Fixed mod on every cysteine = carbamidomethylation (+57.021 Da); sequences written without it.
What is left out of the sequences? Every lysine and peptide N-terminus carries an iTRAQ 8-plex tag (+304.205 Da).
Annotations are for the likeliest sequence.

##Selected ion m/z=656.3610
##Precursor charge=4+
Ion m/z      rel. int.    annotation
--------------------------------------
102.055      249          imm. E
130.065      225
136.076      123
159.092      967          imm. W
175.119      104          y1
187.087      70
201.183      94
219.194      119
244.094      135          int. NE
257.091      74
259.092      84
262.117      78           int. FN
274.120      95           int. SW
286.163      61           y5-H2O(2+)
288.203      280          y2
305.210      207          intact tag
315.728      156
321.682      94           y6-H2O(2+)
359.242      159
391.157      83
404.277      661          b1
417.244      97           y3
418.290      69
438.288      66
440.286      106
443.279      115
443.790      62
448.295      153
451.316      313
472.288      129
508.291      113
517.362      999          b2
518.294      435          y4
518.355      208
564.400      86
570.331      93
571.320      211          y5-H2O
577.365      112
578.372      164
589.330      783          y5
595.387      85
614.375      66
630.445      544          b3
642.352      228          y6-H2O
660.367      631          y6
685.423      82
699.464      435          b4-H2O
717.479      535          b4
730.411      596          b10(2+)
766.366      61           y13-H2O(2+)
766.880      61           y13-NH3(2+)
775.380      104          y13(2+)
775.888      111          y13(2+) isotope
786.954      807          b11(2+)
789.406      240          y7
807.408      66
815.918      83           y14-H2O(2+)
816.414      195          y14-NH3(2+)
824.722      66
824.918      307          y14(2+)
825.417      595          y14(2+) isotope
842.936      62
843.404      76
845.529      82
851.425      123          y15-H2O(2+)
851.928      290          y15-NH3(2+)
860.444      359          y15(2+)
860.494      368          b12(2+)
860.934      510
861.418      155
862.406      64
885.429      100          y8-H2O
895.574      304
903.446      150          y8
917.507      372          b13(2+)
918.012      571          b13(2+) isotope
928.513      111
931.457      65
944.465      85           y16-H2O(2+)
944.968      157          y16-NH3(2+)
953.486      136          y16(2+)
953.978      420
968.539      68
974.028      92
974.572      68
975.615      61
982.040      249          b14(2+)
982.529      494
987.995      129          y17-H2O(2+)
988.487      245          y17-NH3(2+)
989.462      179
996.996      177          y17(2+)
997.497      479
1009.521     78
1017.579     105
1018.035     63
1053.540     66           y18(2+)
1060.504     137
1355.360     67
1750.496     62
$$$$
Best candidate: VLLSWAVDRDIFNEAATELR
Estimated probability: 99%
Not ruled out: none close
PTMs: only the fixed ones
Molecular formula: C111[13C]7H188N31[15N]O35
Calculated monoisotopic mass: 2621.4120 Da
Precursor mass error: +1.1 ppm
Explained intensity: 67%
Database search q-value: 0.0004
Protein: NADH dehydrogenase [ubiquinone] 1 beta subcomplex subunit 9 (PTTT1_LOCUS53143, A0A8J9TZR8)
Residues: 12-31
Organism: Phaeodactylum tricornutum
Stretches of unproven order: D8-D10

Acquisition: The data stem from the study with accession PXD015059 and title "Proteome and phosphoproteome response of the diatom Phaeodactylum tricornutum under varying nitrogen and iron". The sample derives from Phaeodactylum tricornutum. The proteins were cleaved with trypsin. Measurements were performed with LTQ Orbitrap Velos as the instrument.